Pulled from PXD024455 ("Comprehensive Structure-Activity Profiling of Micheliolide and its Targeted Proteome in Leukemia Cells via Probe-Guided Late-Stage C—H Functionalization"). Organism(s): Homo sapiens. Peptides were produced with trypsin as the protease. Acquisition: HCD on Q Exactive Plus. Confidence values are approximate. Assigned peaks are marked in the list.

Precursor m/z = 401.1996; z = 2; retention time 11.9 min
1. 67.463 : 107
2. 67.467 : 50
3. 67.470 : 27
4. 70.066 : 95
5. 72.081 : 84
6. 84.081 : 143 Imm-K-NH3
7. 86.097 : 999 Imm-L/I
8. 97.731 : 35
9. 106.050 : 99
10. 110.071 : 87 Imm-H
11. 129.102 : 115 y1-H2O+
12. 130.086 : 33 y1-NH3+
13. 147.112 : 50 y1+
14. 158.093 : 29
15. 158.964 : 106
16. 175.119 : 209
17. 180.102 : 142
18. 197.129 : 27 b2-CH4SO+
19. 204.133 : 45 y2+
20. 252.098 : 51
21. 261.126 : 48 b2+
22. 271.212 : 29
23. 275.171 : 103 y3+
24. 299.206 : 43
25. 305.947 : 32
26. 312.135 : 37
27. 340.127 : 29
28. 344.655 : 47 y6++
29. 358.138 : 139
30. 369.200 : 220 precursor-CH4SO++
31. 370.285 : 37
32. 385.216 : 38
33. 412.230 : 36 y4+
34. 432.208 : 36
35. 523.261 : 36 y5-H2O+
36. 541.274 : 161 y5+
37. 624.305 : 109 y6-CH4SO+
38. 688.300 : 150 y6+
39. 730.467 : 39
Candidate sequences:
  IM(ox)EHAGK (almost certain)
Molecular formula: C33H56N10O11S
Theoretical neutral mass: 800.3851 Da
Error: -0.5 ppm
Matched intensity: 62%
Cleavages seen: 6 of 6
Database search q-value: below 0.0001
Source protein: U5 small nuclear ribonucleoprotein 200 kDa helicase (SNRNP200, O75643)
Protein positions: 712-718
Taxon: Homo sapiens
Order not shown by the fragments: none